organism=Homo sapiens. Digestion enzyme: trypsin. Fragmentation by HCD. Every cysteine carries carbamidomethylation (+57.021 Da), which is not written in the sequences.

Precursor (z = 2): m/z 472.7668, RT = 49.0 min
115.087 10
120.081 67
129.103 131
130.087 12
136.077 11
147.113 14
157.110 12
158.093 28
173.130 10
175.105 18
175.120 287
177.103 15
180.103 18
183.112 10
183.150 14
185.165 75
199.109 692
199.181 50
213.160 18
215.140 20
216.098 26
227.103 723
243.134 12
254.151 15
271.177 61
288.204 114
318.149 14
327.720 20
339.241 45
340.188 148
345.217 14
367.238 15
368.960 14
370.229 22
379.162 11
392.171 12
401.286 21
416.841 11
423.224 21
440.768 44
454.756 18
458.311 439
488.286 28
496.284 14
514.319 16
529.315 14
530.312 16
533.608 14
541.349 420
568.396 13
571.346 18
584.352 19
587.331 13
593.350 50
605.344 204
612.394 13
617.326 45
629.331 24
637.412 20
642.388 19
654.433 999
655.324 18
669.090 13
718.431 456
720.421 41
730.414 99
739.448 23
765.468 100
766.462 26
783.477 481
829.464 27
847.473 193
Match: PELM[Oxidation]GLIR
Match probability: 99%
Elemental formula: C41H73N11O12S
Theoretical neutral mass: 943.5161 Da
Mass error: +3.1 ppm
Cleavages seen: 7 of 7
Protein match: Engulfment and cell motility protein 3 (ELMO3, Q96BJ8)
Position in protein: 529-536
Peak identities: 654.433 = y6-CH4SO | 227.103 = b2 | 199.109 = a2 | 783.477 = y7-CH4SO | 718.431 = y6 | 458.311 = y4 | 541.349 = y5-CH4SO | 175.120 = y1 | 605.344 = y5 | 847.473 = y7 | 340.188 = b3 | 288.204 = y2 | 271.177 = y2-NH3 | 440.768 = precursor-CH4SO^2 | 158.093 = y1-NH3 | 829.464 = y7-H2O | 401.286 = y3 | 423.224 = b4-CH4SO | 215.140 = internal EL-CO | 318.149 = internal LM[Oxidation]G | 157.110 = y1-H2O | 243.134 = internal EL